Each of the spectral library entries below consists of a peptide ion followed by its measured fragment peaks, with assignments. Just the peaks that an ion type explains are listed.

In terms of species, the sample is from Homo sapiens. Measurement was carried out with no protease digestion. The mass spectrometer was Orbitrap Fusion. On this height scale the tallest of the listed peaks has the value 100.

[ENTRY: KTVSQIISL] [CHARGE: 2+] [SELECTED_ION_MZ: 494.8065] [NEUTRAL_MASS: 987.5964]
'84.044','2' imm. Q-NH3
'84.081','12' imm. K-NH3
'86.096','59' imm. L/I
'101.071','2' imm. Q
'132.102','23' y1
'201.124','12' y2-H2O
'212.139','1' b2-H2O
'216.098','6' int. SQ
'219.134','59' y2
'242.150','1' int. QI
'297.156','1' int. VSQ-H2O
'314.208','2' y3-H2O
'315.167','2' int. VSQ
'329.182','3' int. SQI
'329.219','2' b3
'332.218','4' y3
'398.240','2' b4-H2O
'416.251','2' b4
'428.251','1' int. VSQI
'442.268','2' int. SQII
'445.303','2' y4
'526.299','3' b5-H2O
'527.284','5' b5-NH3
'544.310','18' b5
'629.399','6' a6
'639.383','4' b6-H2O
'657.394','54' b6
'660.393','2' y6
'742.481','3' a7
'752.469','3' b7-H2O
'753.458','2' b7-NH3
'770.477','100' b7
'839.498','13' b8-H2O
'857.508','48' b8
'988.602','49' parent
Confidence in the match: 0.99

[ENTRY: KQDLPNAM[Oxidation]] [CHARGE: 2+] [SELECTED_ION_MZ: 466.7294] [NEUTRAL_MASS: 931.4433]
'84.044','5' imm. Q-NH3
'84.080','36' imm. K-NH3
'86.096','4' imm. L/I
'166.053','53' y1
'173.092','10' y2-CH4SO
'212.103','11' int. PN
'237.090','22' y2
'239.150','5' b2-H2O
'240.134','5' b2-NH3
'244.093','5' int. QD
'257.161','4' b2
'283.139','7' int. PNA
'334.107','3' y3-NH3
'348.686','3' b6++
'351.134','5' y3
'354.176','5' b3-H2O
'357.177','6' int. QDL
'372.186','8' b3
'384.209','3' b7++
'431.160','19' y4-NH3
'448.186','84' y4
'457.276','4' a4
'485.272','87' b4
'679.343','3' b6-NH3
'696.367','39' b6
'749.393','4' b7-H2O
'767.405','65' b7
'932.450','100' parent
Confidence in the match: 0.99